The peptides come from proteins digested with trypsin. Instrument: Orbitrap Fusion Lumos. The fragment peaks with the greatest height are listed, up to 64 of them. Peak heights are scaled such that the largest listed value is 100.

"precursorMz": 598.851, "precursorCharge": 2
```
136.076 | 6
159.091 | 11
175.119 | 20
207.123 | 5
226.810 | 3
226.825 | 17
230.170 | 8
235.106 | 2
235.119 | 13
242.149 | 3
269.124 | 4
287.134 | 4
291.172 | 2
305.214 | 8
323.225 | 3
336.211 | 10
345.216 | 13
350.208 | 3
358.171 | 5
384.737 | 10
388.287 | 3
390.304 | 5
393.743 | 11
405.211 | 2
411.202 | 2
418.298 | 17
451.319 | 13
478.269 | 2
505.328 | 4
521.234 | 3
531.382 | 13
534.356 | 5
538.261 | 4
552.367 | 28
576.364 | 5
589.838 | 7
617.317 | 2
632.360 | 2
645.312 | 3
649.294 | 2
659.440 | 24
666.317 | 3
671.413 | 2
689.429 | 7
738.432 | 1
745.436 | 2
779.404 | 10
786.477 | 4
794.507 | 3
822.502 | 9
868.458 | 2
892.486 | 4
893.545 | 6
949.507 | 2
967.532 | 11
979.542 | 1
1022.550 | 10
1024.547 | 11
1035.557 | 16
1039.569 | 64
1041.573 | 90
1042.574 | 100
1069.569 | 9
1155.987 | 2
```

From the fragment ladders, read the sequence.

Precursor record: m/z 598.851 | charge 2+ | neutral mass 1195.687 Da.

The y ladder begins at 19.018 (water plus a proton) and is read from the C-terminus:
y1 175.119: +156.101 = R
y ion 538.261: +363.142 = a stretch that the mass alone does not identify
y ion 666.317: +128.056 = Q
y ion 779.404: +113.087 = L/I
Delta (MH+ - last y): 417.29 = L/I with the terminal +304.21

b series, N-terminal end first, starting from the mass of a proton (1.007):
b1 418.298: +417.291 = L/I with the terminal +304.21
b2 531.382: +113.084 = L/I
b3 659.440: +128.058 = Q
b4 822.502: +163.062 = Y
b5 893.545: +71.043 = A
The gap from the last b ion to the whole peptide (MH+, less water) is 285.14, which corresponds to a gap that could be E + R, or V + W

b 893.545 plus y 175.119 differs from the neutral mass plus two protons by 129.04 = E

For the matched peptide, [TMTpro]-LLQYAER, the calculated mass is 1195.689 Da. The masses do not tell L from I, so that choice is not read from the ladders.

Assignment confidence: 0.99
Ions assigned: 136.08 = immonium Y, 175.12 = y1, 287.13 = y2-NH3, 305.21 = cleaved tag, 358.17 = y3-NH3, 390.30 = a1, 405.21 = int(LQY), 418.30 = b1, 521.23 = y4-NH3, 531.38 = b2, 538.26 = y4, 649.29 = y5-NH3, 659.44 = b3, 666.32 = y5, 779.40 = y6, 794.51 = a4, 822.50 = b4, 893.55 = b5